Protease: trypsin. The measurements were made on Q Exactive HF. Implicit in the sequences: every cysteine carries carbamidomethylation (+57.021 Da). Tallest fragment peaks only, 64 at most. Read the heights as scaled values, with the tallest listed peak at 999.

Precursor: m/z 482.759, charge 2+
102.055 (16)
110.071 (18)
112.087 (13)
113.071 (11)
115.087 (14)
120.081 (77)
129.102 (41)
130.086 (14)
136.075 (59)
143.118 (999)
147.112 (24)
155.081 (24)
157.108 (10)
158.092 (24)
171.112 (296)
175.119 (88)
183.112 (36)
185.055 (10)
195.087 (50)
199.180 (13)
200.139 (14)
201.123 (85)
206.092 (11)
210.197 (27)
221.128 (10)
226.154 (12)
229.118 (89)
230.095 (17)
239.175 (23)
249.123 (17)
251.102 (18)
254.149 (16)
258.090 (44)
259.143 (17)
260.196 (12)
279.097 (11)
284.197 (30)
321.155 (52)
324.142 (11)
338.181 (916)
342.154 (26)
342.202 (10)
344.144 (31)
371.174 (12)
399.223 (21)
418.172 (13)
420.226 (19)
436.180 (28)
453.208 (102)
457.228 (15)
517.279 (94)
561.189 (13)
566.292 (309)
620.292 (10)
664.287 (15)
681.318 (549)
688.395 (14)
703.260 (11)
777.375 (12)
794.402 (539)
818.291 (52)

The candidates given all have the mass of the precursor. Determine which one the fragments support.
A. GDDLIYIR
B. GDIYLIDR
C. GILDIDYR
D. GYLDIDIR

Candidate C.

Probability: 0.99
Ion assignments: R-NH3 immonium at 112.087 | Y immonium at 136.075 | a2 at 143.118 | y1-H2O at 157.108 | y1-NH3 at 158.092 | b2 at 171.112 | y1 at 175.119 | internal-LD-CO at 201.123 | internal-LD at 229.118 | internal-DY-CO at 251.102 | internal-DY at 279.097 | b3 at 284.197 | y2-NH3 at 321.155 | y2 at 338.181 | internal-ILD at 342.202 | internal-DID at 344.144 | b4 at 399.223 | y3-NH3 at 436.180 | y3 at 453.208 | internal-LDID at 457.228 | y4 at 566.292 | y5-NH3 at 664.287 | y5 at 681.318 | y6-NH3 at 777.375 | y6 at 794.402